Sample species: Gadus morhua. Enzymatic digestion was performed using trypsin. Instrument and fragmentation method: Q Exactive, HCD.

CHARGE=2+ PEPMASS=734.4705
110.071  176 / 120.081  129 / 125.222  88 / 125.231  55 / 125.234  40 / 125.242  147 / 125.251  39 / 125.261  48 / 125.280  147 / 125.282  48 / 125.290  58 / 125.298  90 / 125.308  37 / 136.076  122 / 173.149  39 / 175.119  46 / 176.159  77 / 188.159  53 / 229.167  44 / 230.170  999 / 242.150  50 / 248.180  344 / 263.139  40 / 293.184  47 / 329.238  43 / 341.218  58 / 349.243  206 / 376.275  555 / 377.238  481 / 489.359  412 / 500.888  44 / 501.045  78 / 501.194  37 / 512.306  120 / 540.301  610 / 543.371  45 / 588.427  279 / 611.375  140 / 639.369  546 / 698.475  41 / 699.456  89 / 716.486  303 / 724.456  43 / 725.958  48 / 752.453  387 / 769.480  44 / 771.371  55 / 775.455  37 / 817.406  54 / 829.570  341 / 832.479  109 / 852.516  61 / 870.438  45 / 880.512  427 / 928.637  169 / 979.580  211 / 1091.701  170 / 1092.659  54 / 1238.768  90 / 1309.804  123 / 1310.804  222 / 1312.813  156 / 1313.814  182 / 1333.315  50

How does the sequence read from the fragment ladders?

The precursor ion (m/z 734.4705, charge 2+) has a neutral mass of 1466.926 Da.

y fragments, read from the C-terminus, starting with one water and one proton (19.018):
y1 376.275: +357.257 = K(+229.16)
y2 489.359: +113.084 = L/I
y3 588.427: +99.068 = V
y4 716.486: +128.059 = Q
y5 829.570: +113.084 = L/I
y6 928.637: +99.067 = V
y7 1091.701: +163.064 = Y
Subtract the last y ion from the whole peptide (MH+): 376.23 = F with the terminal +229.16

The b series goes from the N-terminus, and its starting value is a proton (1.007):
b1 377.238: +376.231 = F with the terminal +229.16
b2 540.301: +163.063 = Y
b3 639.369: +99.068 = V
b4 752.453: +113.084 = L/I
b5 880.512: +128.059 = Q
b6 979.580: +99.068 = V
b7 1092.659: +113.079 = L/I
Subtract the last b ion from the whole peptide (MH+, less water): 357.26 = K(+229.16)

The sequence assigned to this spectrum is [TMT6plex]-FYVIQVLK[TMT6plex], and its computed mass is 1466.927 Da. These steps cannot tell L from I.

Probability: 99%
Ion assignments: 120.081 imm. F; 136.076 imm. Y; 230.170 cleaved tag; 242.150 int. IQ; 263.139 int. YV; 341.218 int. VIQ; 349.243 a(1); 376.275 y(1); 377.238 b(1); 489.359 y(2); 512.306 a(2); 540.301 b(2); 588.427 y(3); 611.375 a(3); 639.369 b(3); 698.475 y(4)-18; 699.456 y(4)-17; 716.486 y(4); 724.456 a(4); 725.958 precursor-17^2; 752.453 b(4); 829.570 y(5); 852.516 a(5); 880.512 b(5); 928.637 y(6); 979.580 b(6); 1091.701 y(7); 1092.659 b(7)
Likely co-fragmented peptide: [TMT6plex]-VLTMTGVGQTLVWC[Carbamidomethyl]LHR (3+), giving 175.119 y(1); 543.371 b(3); 771.371 y(5); 775.455 b(5); 832.479 b(6); 870.438 y(6)